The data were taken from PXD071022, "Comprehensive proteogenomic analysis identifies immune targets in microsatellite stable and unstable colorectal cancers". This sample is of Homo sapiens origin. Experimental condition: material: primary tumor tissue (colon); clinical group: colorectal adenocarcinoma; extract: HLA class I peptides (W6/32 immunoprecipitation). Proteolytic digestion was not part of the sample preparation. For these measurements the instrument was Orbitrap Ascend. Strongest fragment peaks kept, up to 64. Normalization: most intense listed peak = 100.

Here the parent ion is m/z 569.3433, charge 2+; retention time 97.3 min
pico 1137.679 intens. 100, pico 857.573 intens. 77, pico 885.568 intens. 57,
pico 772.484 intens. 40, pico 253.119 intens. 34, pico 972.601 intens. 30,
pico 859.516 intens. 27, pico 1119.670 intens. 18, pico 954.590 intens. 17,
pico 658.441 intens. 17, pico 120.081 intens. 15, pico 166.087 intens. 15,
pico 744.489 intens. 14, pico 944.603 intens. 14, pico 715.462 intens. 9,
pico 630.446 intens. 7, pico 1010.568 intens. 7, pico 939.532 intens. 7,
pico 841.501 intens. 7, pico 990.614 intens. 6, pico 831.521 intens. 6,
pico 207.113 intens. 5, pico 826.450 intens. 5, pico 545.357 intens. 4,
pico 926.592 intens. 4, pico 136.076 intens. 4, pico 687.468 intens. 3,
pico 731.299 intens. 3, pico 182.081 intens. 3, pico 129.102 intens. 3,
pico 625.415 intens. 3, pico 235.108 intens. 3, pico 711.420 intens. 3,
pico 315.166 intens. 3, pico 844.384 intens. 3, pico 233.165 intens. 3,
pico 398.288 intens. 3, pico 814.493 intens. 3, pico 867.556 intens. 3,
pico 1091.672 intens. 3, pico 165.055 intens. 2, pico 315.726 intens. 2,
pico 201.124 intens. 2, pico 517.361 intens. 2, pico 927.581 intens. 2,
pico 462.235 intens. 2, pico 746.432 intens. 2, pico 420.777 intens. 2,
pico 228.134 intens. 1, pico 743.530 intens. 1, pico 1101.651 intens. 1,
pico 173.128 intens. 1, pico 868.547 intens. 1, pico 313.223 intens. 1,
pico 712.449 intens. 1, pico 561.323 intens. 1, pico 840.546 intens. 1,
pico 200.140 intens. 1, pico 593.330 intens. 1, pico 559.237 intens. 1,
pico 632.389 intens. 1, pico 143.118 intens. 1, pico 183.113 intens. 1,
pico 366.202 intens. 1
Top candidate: RKLFIGGLSF (99%)
Explained intensity: 77%
Bond coverage: 7 of 9
Measured neutral mass: 1136.672 Da
Order not shown by the fragments: R1-L3
Interpreted peaks: 166.087 = y1, 253.119 = y2, 366.202 = y3, 593.330 = y6, 398.288 = b3, 545.357 = b4, 658.441 = b5, 715.462 = b6, 772.484 = b7, 885.568 = b8, 972.601 = b9, 235.108 = y2-18, 462.235 = y5-18, 867.556 = b8-18, 868.547 = b8-17, 954.590 = b9-18, 517.361 = a4, 630.446 = a5, 687.468 = a6, 744.489 = a7, 857.573 = a8, 944.603 = a9, 1137.679 = precursor, 173.128 = int LS-28, 183.113 = int LS-18, 201.124 = int LS, 228.134 = int IGG, 315.166 = int GGLS, 120.081 = Imm-F
Likely co-fragmented peptide: KAIDYIRFL [z=2] - 200.140 = b2, 313.223 = b3, 711.420 = y5, 826.450 = y6, 939.532 = y7, 1010.568 = y8